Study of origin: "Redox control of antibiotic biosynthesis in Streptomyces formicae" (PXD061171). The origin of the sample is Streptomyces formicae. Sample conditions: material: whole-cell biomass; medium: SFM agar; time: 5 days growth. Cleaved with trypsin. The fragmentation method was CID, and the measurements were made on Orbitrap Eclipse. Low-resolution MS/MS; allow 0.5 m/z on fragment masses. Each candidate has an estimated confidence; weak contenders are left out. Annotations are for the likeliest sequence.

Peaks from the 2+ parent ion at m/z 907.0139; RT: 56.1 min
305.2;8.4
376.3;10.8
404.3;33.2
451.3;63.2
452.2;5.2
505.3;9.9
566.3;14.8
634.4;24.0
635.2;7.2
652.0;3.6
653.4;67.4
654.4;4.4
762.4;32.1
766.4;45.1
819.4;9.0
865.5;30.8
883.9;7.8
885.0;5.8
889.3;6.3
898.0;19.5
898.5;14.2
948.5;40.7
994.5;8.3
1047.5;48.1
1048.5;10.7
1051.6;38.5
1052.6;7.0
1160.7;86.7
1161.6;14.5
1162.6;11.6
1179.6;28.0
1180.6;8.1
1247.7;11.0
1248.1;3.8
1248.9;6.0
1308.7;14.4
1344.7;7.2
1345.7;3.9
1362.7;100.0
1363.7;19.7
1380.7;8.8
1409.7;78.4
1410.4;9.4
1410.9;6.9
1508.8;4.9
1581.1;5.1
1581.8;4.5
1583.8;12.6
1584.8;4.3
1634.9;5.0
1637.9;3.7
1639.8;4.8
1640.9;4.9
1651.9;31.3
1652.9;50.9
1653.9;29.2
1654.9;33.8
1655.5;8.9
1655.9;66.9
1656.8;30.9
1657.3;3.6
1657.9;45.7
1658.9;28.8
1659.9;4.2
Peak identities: 451.3 -> y1 +K[TMTpro]; 566.3 -> y2 +D; 653.4 -> y3 +S; 766.4 -> y4 +I; 865.5 -> y5 +V; 994.5 -> y6 +E; 1051.6 -> y7 +G; 1179.6 -> y8 +Q; 1308.7 -> y9 +E; 1409.7 -> y10 +T; 404.3 -> b1 +[TMTpro]-V; 505.3 -> b2 +T; 634.4 -> b3 +E; 762.4 -> b4 +Q; 819.4 -> b5 +G; 948.5 -> b6 +E; 1047.5 -> b7 +V; 1160.7 -> b8 +I; 1247.7 -> b9 +S; 1362.7 -> b10 +D; 1344.7 -> b10-H2O; 376.3 -> a1; 898.0 -> p-H2O^2+; 452.2 -> y1 M+1; 635.2 -> b3 M+1; 654.4 -> y3 M+1; 1048.5 -> b7 M+1; 1052.6 -> y7 M+1; 1180.6 -> y8 M+1; 1363.7 -> b10 M+1
Proposed peptide: [TMTpro]-VTEQGEVISDK[TMTpro]
Reliability: confident
Molecular formula: C66[13C]14H135N15[15N]4O27; Monoisotopic mass: 1812.0126 Da; Precursor mass error: +0.4 ppm; Share of listed intensity explained: 64%; Precursor neutral mass: 1812.013 Da; Order taken from the database: none